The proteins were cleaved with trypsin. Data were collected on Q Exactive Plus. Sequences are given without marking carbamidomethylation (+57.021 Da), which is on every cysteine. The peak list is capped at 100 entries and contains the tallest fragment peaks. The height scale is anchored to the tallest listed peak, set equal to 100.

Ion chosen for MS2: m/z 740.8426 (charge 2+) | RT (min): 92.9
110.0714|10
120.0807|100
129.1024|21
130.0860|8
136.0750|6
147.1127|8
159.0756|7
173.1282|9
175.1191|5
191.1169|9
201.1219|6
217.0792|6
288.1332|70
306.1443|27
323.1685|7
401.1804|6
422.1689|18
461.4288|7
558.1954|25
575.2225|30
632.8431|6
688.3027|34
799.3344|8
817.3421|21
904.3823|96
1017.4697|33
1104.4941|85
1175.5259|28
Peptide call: GTFASLSELH(+15.99)CDK
Posterior probability: 90%
PTMs: oxidation on H10; Molecular formula: C62H97N17O23S; Calculated monoisotopic mass: 1479.6664 Da; Precursor mass error: +2.9 ppm; Bond coverage: 10 of 12; Neutral mass: 1479.671 Da; Order not shown by the fragments: G1-T2, C11-D12
Fragment annotation:
110.0714 → imm H
120.0807 → imm F
129.1024 → y(1)-H2O
130.0860 → y(1)-NH3
147.1127 → y(1)
159.0756 → b(2)
173.1282 → SL-CO internal
201.1219 → SL internal
217.0792 → SE internal
288.1332 → b(3)-H2O
306.1443 → b(3)
422.1689 → y(3)
558.1954 → y(4)-NH3
575.2225 → y(4)
688.3027 → y(5)
799.3344 → y(6)-H2O
817.3421 → y(6)
904.3823 → y(7)
1017.4697 → y(8)
1104.4941 → y(9)
1175.5259 → y(10)